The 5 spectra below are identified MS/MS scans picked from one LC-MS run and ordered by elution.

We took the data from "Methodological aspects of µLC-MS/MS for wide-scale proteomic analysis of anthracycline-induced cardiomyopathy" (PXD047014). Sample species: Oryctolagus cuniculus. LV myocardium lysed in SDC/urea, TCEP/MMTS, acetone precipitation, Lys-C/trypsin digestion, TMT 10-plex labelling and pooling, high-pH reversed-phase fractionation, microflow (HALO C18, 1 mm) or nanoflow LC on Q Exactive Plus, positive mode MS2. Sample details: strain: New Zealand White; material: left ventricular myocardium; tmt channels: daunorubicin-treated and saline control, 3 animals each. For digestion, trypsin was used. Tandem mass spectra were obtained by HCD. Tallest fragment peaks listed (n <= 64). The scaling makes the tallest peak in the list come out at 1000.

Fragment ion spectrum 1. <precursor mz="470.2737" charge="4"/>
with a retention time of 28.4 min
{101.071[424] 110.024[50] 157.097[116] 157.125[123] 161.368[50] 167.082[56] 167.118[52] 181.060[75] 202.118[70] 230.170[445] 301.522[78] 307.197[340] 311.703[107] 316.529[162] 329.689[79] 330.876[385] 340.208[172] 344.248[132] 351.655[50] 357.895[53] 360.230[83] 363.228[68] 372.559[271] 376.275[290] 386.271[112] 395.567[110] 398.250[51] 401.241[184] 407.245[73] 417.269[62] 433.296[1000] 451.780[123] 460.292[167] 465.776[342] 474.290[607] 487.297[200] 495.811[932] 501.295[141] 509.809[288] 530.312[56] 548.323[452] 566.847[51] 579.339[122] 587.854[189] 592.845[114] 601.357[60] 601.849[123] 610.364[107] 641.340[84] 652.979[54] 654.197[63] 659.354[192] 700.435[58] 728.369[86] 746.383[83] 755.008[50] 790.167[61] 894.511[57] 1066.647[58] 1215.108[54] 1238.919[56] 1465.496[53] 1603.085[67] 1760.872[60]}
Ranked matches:
* (+229.16)-RPRPPNAPSQDGK(+229.16) | 98%
PTMs: a TMT 6/10/11-plex tag on the N-terminus and a TMT 6/10/11-plex tag on K13
Formula: C75[13C]8H138N24[15N]2O23
Precursor error: +1.0 ppm
Protein: Y-box binding protein 3 (YBX3, A0A5F9CKP3)
Matched peaks: 433.296 (y2), 474.290 (b6^2), 548.323 (y3), 230.170 (cleaved tag), 101.071 (imm. Q), 376.275 (y1), 509.809 (b7^2), 372.559 (b8^3), 659.354 (y4-NH3), 340.208 (b7^3), 316.529 (b6^3), 501.295 (b7-NH3^2), 601.849 (b9^2), 592.845 (b9-H2O^2), 386.271 (b1), 311.703 (b3-NH3^2), 746.383 (y5-NH3), 360.230 (b4-NH3^2), 329.689 (y4-H2O^2), 417.269 (b5^2), 530.312 (y3-H2O)

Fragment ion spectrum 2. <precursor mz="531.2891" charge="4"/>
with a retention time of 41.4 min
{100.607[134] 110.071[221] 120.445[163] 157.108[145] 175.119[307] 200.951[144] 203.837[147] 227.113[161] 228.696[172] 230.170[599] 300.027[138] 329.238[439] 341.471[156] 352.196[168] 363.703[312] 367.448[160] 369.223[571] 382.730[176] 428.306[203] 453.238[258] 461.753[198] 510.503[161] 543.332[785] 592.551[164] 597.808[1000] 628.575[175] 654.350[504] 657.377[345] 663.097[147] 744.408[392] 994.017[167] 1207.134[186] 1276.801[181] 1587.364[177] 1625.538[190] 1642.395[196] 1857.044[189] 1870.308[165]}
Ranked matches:
* (+229.16)-VVDNSALGNTPYHRPPR | 99%
PTMs: a TMT 6/10/11-plex tag on the N-terminus
Formula: C90[13C]4H149N28[15N]O27
Precursor error: -0.4 ppm
Matched peaks: 597.808 (y10^2), 543.332 (b3), 230.170 (cleaved tag), 369.223 (y3), 654.350 (y11^2), 329.238 (b1), 744.408 (b5), 657.377 (b4), 175.119 (y1), 453.238 (y7-NH3^2), 110.071 (imm. H), 428.306 (b2), 461.753 (y7^2), 352.196 (y3-NH3), 157.108 (y1-H2O)

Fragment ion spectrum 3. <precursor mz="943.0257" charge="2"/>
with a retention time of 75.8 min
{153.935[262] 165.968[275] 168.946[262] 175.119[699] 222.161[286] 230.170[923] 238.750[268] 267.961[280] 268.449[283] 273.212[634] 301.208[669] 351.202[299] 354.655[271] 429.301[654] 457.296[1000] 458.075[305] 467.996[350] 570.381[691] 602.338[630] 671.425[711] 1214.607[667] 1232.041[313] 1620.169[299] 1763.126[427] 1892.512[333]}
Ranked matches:
* (+229.16)-AGVLTPGLTEDQLWR | 90%
PTMs: a TMT 6/10/11-plex tag on the N-terminus
Formula: C82[13C]4H138N21[15N]O25
Precursor error: +3.2 ppm
Protein: Sidoreflexin (SFXN3, A0A5F9C8R0)
Matched peaks: 457.296 (b3), 230.170 (cleaved tag), 671.425 (b5), 175.119 (y1), 570.381 (b4), 301.208 (b1), 1214.607 (y10), 429.301 (a3), 273.212 (a1), 602.338 (y4)

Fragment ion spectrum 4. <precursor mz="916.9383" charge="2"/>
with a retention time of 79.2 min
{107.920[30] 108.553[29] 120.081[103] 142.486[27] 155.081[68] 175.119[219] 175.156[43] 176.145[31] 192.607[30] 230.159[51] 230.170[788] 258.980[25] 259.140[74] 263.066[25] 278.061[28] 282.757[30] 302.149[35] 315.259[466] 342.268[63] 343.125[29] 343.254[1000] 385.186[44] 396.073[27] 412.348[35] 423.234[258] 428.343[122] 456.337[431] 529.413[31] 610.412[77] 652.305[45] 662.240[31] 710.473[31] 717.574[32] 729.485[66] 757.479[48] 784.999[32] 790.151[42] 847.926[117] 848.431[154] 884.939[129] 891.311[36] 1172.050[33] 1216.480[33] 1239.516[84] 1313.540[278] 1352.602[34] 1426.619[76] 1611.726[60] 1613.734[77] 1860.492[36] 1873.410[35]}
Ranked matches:
* (+229.16)-IIPGFM(+15.99)C(+45.99)QGGDFTR | 99%
PTMs: a TMT 6/10/11-plex tag on the N-terminus, oxidation on M6 and methylthio (MMTS) blocking on C7
Formula: C77[13C]4H126N19[15N]O22S3
Precursor error: -0.1 ppm
Matched peaks: 343.254 (b1), 230.170 (cleaved tag), 315.259 (a1), 456.337 (b2), 1313.540 (y12-CH4SO), 423.234 (y3), 175.119 (y1), 884.939 (precursor-CH4SO^2), 428.343 (a2), 120.081 (imm. F), 610.412 (b4), 1426.619 (y13-CH4SO), 259.140 (y2-NH3), 155.081 (int. PG), 729.485 (a5), 757.479 (b5), 652.305 (y6), 302.149 (int. PGF), 1216.480 (y11-CH4SO), 278.061 (int. C(+45.99)Q)

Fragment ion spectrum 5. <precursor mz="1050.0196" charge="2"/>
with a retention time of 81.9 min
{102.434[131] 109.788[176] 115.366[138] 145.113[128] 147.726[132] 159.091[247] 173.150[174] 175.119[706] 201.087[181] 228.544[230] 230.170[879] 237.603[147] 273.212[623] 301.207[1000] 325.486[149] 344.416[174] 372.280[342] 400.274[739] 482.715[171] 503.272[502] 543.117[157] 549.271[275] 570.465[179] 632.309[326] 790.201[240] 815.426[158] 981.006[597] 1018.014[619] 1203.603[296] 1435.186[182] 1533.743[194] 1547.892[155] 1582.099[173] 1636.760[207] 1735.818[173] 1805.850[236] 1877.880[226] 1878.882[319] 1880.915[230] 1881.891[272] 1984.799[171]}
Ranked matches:
* (+229.16)-AVC(+45.99)M(+15.99)LSNTTAIAEAWAR | 90%
PTMs: a TMT 6/10/11-plex tag on the N-terminus, methylthio (MMTS) blocking on C3 and oxidation on M4
Formula: C86[13C]4H148N23[15N]O27S3
Precursor error: +1.6 ppm
Matched peaks: 301.207 (b1), 230.170 (cleaved tag), 400.274 (b2), 175.119 (y1), 273.212 (a1), 1018.014 (precursor-CH4SO^2), 503.272 (y4), 372.280 (a2), 632.309 (y5), 1203.603 (y11), 549.271 (b3), 159.091 (imm. W), 1533.743 (y14-NH3), 201.087 (int. AE)